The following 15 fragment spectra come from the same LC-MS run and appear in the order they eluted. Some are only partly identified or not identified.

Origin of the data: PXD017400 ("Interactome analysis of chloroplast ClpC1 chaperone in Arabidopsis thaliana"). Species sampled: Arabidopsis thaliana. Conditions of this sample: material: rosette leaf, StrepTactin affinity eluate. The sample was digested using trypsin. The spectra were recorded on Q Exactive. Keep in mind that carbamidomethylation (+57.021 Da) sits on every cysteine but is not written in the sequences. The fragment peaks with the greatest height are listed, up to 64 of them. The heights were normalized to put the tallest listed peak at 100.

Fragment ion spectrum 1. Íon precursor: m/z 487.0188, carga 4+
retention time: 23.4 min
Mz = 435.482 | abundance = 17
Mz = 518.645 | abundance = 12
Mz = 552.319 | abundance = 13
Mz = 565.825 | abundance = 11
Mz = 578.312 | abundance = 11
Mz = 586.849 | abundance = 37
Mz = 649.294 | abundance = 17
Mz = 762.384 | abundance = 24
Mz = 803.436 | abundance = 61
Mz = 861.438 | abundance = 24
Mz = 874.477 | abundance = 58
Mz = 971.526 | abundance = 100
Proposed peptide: LVGDKYANLPASEIRGNK (prob. 90%)
Formula: C85H141N25O27
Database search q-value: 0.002
Assignments:
y16^3+ 578.312
y7 803.436
b8 861.438
y8 874.477
y9 971.526

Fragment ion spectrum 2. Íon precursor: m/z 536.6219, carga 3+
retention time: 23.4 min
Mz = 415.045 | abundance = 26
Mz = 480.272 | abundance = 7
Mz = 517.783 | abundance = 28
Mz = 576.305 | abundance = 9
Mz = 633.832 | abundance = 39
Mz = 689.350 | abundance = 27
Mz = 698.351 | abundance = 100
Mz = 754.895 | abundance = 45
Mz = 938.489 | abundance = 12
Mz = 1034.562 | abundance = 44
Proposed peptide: VLETMPTRAEVYAK (prob. 90%)
Formula: C71H118N18O22S
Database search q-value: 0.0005
Assignments:
y4 480.272
y9^2+ 517.783
y11^2+ 633.832
y12-H2O^2+ 689.350
y12^2+ 698.351
y13^2+ 754.895
y9 1034.562

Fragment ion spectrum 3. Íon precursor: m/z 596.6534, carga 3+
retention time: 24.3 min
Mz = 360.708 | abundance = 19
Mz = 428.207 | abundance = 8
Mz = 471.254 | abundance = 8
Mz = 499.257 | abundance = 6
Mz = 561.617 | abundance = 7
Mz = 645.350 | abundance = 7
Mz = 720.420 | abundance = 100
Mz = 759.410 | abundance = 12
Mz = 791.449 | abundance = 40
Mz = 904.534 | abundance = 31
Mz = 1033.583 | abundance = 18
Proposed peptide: AAQDIANAELAPTHPIR (prob. 90%)
Formula: C77H126N24O25
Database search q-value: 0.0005
Assignments:
y6^2+ 360.708
a5 471.254
b5 499.257
y12^2+ 645.350
y6 720.420
y14^2+ 759.410
y7 791.449
y8 904.534
y9 1033.583

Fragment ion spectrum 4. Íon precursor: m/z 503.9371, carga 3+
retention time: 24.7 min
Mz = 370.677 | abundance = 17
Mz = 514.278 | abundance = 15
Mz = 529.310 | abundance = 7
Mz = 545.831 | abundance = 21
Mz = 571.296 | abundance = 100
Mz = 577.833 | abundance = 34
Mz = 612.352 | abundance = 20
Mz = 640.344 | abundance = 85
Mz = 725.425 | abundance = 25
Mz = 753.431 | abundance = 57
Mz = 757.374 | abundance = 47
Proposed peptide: RIPSGELWGGNPAR (prob. 90%)
Formula: C66H104N22O19
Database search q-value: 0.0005
Assignments:
y7-NH3^2+ 370.677
y5 514.278
y6 571.296
a6 612.352
b6 640.344
b7 753.431
y7 757.374

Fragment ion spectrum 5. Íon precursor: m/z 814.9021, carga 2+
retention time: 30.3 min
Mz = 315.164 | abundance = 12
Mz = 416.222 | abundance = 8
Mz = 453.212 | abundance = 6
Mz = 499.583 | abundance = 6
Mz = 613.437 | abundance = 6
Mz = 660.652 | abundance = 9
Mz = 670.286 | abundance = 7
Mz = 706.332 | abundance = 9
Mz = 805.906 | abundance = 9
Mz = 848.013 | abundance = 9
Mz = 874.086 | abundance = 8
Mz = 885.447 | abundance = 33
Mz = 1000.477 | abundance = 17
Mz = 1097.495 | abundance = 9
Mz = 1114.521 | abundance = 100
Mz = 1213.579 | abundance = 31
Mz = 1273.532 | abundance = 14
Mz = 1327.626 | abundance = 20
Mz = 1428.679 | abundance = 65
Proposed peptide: TVTNVNDGEFTYLR (prob. 90%)
Formula: C71H109N19O25
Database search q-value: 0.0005
Assignments:
b4 416.222
y12-NH3^2+ 706.332
p-H2O^2+ 805.906
y7 885.447
y8 1000.477
y9-NH3 1097.495
y9 1114.521
y10 1213.579
y11 1327.626
y12 1428.679

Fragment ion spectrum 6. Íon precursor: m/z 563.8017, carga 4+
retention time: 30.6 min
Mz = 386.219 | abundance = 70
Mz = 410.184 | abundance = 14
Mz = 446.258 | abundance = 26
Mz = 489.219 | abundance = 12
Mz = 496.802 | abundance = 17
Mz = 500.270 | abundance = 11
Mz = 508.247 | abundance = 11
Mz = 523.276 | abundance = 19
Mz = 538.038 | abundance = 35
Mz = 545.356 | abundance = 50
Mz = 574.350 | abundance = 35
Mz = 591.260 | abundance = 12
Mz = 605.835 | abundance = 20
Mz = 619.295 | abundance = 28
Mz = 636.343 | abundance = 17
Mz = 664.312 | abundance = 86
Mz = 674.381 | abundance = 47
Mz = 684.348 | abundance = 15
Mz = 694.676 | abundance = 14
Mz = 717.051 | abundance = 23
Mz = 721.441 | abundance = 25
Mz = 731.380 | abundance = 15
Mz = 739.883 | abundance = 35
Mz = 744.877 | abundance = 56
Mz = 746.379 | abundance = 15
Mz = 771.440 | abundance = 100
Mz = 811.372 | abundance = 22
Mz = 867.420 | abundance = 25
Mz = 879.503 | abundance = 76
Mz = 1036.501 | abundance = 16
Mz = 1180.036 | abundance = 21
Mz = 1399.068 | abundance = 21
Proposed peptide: NASHLLKYDSMLGTFKAEVK (prob. 90%)
Formula: C101H162N26O30S
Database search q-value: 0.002
Assignments:
b4 410.184
y4 446.258
y9^2+ 496.802
b5 523.276
y5 574.350
y11^2+ 605.835
b6 636.343
y6 721.441
y13^2+ 744.877
y8 879.503

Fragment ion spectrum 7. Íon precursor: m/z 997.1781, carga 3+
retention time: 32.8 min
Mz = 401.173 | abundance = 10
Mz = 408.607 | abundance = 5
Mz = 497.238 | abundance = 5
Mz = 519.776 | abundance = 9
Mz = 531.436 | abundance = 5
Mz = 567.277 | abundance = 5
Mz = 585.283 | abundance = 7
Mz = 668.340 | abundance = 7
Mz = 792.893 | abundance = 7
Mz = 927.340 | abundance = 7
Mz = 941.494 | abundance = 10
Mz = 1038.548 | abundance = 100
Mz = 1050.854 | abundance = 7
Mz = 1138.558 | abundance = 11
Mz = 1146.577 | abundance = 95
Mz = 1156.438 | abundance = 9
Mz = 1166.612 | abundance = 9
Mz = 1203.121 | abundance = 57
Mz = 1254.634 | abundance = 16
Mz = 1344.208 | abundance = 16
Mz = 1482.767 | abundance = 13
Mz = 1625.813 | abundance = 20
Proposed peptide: (ac)-SSSPAILPVTNQQAATQSQPPINSHAFR (prob. 90%)
Formula: C129H205N39O43
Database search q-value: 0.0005
Assignments:
b4 401.173
y9^2+ 519.776
b6-H2O 567.277
b6 585.283
internal PVTNQQ 668.340
y8 941.494
y9 1038.548
y21^2+ 1146.577
y10 1166.612
y22^2+ 1203.121
y13 1482.767

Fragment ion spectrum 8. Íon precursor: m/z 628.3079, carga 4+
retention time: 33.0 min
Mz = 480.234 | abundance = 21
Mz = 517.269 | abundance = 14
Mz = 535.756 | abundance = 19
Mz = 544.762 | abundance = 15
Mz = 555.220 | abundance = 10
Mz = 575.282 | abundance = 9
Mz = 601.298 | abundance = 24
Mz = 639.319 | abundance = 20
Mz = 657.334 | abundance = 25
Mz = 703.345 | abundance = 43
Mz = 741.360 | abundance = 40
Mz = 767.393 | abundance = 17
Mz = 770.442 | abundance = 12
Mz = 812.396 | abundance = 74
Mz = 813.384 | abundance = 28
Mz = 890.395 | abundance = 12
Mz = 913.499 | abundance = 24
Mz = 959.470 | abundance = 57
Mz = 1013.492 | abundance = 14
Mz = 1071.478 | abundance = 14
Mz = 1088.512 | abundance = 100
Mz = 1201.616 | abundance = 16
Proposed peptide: NKQTGQVEGYGFIEFASHAAAER (prob. 90%)
Formula: C110H164N32O36
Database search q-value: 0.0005
Assignments:
y9^2+ 480.234
y5 517.269
y10-H2O^2+ 535.756
y10^2+ 544.762
y11^2+ 601.298
b6-H2O 639.319
b6 657.334
y13^2+ 703.345
y7 741.360
y8 812.396
y15^2+ 813.384
y9 959.470
y10-NH3 1071.478
y10 1088.512
y11 1201.616

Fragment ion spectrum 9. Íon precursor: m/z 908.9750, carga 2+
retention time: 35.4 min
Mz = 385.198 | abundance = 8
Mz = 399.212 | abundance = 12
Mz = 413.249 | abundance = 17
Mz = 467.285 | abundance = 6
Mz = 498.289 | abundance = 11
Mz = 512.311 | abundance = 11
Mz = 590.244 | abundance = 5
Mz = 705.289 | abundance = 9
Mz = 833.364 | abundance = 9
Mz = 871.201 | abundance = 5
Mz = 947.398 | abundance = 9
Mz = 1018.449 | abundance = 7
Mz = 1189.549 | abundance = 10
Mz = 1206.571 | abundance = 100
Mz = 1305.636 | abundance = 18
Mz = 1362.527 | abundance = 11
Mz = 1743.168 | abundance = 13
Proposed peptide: AEVVLVEMQNHHVSPK (prob. 60%)
Assignments:
b5 512.311
y10-NH3 1189.549
y10 1206.571
y11 1305.636

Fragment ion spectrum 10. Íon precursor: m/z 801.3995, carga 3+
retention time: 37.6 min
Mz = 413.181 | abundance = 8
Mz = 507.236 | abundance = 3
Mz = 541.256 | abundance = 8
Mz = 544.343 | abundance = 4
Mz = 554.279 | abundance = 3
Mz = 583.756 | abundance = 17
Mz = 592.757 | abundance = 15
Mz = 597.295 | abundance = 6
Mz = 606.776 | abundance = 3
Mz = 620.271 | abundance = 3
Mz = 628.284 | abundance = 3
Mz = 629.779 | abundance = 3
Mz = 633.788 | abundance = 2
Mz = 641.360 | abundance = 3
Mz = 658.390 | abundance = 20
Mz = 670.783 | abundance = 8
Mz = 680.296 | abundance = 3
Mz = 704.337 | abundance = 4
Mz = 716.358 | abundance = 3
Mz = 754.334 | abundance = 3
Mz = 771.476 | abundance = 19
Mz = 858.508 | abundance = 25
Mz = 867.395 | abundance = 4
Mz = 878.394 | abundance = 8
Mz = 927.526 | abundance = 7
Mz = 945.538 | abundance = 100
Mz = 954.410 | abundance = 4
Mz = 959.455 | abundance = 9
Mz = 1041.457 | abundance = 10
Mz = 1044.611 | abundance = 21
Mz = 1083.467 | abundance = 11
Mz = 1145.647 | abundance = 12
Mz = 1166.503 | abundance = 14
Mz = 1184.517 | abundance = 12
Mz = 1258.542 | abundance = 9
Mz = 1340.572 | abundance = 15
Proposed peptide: SSPDAEKYYSETVSSLNNVLAK (prob. 90%)
Formula: C104H164N26O39
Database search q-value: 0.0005
Assignments:
y5 544.343
b11-H2O^2+ 620.271
y6-NH3 641.360
y6 658.390
b12-H2O^2+ 670.783
y7 771.476
y8 858.508
b8 878.394
y9-H2O 927.526
y9 945.538
b9 1041.457
y10 1044.611
y11 1145.647
b12-H2O 1340.572

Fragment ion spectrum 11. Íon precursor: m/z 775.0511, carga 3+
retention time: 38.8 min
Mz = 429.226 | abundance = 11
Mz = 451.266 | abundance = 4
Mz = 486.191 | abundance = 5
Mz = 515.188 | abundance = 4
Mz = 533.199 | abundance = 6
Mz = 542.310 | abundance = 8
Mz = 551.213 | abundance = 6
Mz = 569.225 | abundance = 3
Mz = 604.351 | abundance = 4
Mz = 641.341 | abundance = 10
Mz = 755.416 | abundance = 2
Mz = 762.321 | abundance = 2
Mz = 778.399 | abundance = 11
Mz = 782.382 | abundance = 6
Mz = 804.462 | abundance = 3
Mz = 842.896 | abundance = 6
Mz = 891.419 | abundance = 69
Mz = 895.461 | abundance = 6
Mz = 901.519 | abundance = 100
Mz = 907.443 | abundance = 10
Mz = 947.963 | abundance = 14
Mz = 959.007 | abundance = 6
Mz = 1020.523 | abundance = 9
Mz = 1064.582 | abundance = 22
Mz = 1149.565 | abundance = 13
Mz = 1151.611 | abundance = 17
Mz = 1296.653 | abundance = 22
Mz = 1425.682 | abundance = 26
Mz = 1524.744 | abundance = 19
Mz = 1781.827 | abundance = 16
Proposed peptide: NKWIPCVEFELEHGFVYR (prob. 99%)
Formula: C109H155N27O28S
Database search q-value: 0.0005
Assignments:
b3 429.226
b4 542.310
y5 641.341
y6 778.399
y13^2+ 842.896
y14^2+ 891.419
y7 907.443
y15^2+ 947.963
y8 1020.523
y9 1149.565
y11 1425.682
y12 1524.744
y14 1781.827

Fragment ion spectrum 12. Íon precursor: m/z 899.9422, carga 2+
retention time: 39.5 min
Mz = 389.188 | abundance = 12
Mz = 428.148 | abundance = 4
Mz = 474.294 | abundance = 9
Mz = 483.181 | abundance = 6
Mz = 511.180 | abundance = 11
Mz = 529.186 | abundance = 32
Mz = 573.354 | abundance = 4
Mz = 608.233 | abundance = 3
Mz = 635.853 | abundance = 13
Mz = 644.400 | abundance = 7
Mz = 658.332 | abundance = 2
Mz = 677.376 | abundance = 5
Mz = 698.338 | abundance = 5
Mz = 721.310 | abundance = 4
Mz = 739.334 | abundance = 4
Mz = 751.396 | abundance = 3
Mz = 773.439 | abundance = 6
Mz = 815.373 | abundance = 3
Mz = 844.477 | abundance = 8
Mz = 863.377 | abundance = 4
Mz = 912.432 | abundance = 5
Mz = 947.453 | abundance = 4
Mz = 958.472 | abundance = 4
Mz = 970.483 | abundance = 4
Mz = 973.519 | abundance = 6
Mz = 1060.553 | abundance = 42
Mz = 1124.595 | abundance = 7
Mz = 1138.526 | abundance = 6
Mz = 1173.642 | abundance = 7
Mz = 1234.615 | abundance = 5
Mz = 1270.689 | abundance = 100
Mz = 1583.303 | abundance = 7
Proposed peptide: (pyro)-QDSNTPLSEAEAVDLVK (prob. 99%)
Formula: C76H123N19O31
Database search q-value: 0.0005
Assignments:
b4 428.148
y4 474.294
b5-H2O 511.180
b5 529.186
y5 573.354
b6-H2O 608.233
y12^2+ 635.853
y6 644.400
y13-H2O^2+ 677.376
b7-H2O 721.310
b7 739.334
y7 773.439
y8 844.477
y9 973.519
y10 1060.553
y11 1173.642
y12 1270.689

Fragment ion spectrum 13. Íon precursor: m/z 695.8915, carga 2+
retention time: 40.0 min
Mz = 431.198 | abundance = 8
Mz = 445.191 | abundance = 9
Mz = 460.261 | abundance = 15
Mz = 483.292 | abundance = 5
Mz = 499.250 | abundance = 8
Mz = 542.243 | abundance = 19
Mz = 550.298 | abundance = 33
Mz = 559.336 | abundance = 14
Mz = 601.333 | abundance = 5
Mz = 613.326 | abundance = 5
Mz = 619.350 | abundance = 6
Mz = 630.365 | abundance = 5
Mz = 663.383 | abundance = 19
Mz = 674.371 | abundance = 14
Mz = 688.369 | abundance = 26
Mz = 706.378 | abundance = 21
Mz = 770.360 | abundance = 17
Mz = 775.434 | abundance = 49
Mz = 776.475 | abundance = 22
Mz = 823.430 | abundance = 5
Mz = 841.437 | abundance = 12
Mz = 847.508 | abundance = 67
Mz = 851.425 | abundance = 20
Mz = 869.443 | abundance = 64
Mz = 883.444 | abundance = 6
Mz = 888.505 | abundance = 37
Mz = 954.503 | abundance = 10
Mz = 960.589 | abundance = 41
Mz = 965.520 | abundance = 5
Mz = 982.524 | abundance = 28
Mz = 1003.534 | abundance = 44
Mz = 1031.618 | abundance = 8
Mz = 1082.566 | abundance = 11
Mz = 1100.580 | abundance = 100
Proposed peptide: GTSNALALINAFAK (prob. 90%)
Formula: C62H103N17O19
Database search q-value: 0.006
Assignments:
y5 550.298
y6 663.383
y7 776.475
y8 847.508
y9 960.589
y10 1031.618
Further peaks fit a co-eluting peptide: KFETLSYLPDLTDVELAK/3 at m/z 694.71, with b5 619.350, y6 674.371, b6 706.378, b7 869.443, y8 888.505, b8 982.524, y9 1003.534, y10 1100.580

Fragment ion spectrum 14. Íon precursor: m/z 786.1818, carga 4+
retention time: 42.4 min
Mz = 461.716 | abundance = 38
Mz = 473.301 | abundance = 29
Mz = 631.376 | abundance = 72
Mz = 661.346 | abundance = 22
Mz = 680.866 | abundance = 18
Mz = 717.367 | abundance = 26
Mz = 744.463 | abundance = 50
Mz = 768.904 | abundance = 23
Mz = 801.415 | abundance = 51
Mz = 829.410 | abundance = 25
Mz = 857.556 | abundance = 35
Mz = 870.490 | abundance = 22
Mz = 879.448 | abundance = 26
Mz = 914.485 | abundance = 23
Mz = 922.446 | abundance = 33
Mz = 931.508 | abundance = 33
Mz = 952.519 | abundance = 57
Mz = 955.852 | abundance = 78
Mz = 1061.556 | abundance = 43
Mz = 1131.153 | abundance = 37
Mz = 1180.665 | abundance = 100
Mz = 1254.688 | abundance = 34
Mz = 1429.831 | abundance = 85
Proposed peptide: YLAGETFTLTDLHHIPAIQYLLGTPTKK (prob. 90%)
Formula: C147H229N35O41
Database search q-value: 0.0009
Assignments:
y4 473.301
y6 631.376
y7 744.463
y8 857.556
y26^3+ 955.852
b19^2+ 1061.556
y21^2+ 1180.665
y13 1429.831

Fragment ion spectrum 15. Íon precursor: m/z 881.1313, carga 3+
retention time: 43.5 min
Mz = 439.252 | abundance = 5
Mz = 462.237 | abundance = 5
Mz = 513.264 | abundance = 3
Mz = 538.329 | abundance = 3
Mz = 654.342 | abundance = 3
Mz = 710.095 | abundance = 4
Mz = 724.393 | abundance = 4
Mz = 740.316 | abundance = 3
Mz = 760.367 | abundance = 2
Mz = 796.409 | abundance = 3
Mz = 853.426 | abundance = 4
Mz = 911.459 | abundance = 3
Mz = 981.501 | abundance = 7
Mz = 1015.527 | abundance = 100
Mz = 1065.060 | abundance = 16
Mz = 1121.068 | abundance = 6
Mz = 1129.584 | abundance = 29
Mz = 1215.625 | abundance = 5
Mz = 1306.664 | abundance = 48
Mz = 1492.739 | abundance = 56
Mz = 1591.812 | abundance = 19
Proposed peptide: VNGIEVPLDLVGEPLDKIYDSAER (prob. 90%)
Formula: C117H189N29O40
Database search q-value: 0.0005
Assignments:
internal IEVP 439.252
y4 462.237
b5 513.264
y6 740.316
y14^2+ 796.409
y8 981.501
y18^2+ 1015.527
y19^2+ 1065.060
y20-NH3^2+ 1121.068
y20^2+ 1129.584
y11 1306.664
y13 1492.739
y14 1591.812